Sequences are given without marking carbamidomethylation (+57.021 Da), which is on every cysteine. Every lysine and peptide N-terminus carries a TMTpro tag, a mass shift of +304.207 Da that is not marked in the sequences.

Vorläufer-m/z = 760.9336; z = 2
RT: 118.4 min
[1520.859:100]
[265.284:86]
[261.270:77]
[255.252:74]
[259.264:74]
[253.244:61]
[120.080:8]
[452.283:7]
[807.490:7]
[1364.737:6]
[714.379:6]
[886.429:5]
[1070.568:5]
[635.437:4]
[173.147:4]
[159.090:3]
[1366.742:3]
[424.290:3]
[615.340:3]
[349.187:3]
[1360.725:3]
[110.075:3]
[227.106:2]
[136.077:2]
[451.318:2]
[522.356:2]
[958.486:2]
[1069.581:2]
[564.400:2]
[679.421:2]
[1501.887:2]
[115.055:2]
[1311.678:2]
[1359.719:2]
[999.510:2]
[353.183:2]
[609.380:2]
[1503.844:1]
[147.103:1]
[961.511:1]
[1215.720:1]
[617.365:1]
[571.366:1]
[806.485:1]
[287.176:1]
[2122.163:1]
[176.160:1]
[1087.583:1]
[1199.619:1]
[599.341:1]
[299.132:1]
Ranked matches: {"FFDGDLAK": "very likely"}
Formula: C59[13C]14H111N11[15N]4O19
Monoisotopic mass: 1519.8532 Da
Intensity explained: 25%
Bonds covered: 6 of 7
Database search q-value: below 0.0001
Measured neutral mass: 1519.853 Da
Fragment matches: y1 +K at 451.318, y2 +A at 522.356, y3 +L at 635.437, y5 +GD at 807.490, y7 +FD at 1069.581, b1 +F at 452.283, b2 +F at 599.341, b3 +D at 714.379, b5 +GD at 886.429, b6 +L at 999.510, a1 at 424.290, a2 at 571.366, parent at 1520.859, F immonium at 120.080

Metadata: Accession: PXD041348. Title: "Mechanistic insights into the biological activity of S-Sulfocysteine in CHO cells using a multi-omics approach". Sample species: Cricetulus griseus. Sample conditions: run type: fraction series; strain: CHO-K1 GS; material: cells; extract: tryptic peptides, high pH reversed-phase fraction; fraction: fraction 3. The protease used was trypsin. Instrument = timsTOF Pro.